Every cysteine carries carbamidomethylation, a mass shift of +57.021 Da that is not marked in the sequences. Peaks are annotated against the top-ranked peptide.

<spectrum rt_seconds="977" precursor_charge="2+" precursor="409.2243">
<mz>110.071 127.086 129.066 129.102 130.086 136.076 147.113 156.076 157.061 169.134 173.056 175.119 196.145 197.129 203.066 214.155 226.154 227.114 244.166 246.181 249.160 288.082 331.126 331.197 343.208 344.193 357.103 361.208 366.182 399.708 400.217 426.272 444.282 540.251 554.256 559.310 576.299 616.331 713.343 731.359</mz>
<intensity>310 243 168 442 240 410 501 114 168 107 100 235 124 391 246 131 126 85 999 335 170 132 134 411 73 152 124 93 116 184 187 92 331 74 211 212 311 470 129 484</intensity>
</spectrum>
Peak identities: 129.10: y1-H2O, 130.09: y1-NH3, 147.11: y1, 214.16: a2, 246.18: y2, 331.13: int(SQD), 361.21: y3, 400.22: precursor-H2O^2, 554.26: b5-H2O, 576.30: y5
Proposed sequence: QISQDVK
Assignment confidence: secure
Modifications: none
Molecular formula: C34H60N10O13
Mass error: -0.1 ppm
Bond coverage: 4 of 6
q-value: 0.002
Precursor neutral mass: 816.434 Da
Residues whose order the peaks leave open: Q1-I2, S3-Q4

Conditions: Organisms in this study: Homo sapiens and Mus musculus. Sample conditions: material: pancreatic islets. Protease for the digest: trypsin. Fragment spectra were generated by HCD and measured on Q Exactive.